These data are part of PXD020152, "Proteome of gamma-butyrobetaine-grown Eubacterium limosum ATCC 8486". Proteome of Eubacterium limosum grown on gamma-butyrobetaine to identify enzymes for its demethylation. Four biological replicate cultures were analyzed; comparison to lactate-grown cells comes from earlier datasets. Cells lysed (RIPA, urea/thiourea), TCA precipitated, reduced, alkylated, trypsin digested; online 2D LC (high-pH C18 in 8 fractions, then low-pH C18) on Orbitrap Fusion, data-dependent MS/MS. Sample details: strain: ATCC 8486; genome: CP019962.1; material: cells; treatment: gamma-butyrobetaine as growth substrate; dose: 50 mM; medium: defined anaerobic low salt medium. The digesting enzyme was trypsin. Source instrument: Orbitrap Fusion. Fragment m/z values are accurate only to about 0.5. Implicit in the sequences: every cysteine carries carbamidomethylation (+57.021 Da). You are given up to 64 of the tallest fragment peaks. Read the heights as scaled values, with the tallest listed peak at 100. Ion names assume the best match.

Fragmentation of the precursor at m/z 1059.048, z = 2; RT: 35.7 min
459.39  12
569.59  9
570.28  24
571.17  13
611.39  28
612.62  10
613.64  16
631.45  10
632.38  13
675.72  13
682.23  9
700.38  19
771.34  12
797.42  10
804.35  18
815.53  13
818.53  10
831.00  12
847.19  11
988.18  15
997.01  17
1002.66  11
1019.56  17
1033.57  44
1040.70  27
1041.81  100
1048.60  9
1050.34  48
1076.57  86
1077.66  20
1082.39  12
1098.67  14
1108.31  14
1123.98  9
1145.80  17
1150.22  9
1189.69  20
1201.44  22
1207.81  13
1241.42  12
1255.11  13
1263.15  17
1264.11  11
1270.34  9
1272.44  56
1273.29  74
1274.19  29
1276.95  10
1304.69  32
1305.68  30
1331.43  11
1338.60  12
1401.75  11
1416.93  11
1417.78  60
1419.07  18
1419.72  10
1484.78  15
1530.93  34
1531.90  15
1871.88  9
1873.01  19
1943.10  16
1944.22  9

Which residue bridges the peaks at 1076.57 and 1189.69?
A gap of 113.12 fits leucine or isoleucine (L/I), residue mass 113.08.

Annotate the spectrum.
y_7 804.35, y_9 +NT 1019.56, y_10 +G 1076.57, y_11 +L 1189.69, y_12 +D 1304.69, y_13 +L 1417.78, y_14 +I 1530.93, y_15^2+ +V 815.53, b_6 700.38, b_9 +LDL 1041.81, b_10 +G 1098.67, b_17 1871.88, b_18 +A 1943.10, b_5-17 570.28, p-18^2+ 1050.34, y_10 isotope 1077.66, y_12 isotope 1305.68, y_14 isotope 1531.90, b_18 isotope 1944.22

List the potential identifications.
{"QDMIVILDLGNTENTTLAR": "high"}

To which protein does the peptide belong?
GMP synthase (glutamine-hydrolyzing) (B2M23_05110, A0AAC9QSR4), residues 3 to 21 (shared; other genes: 1).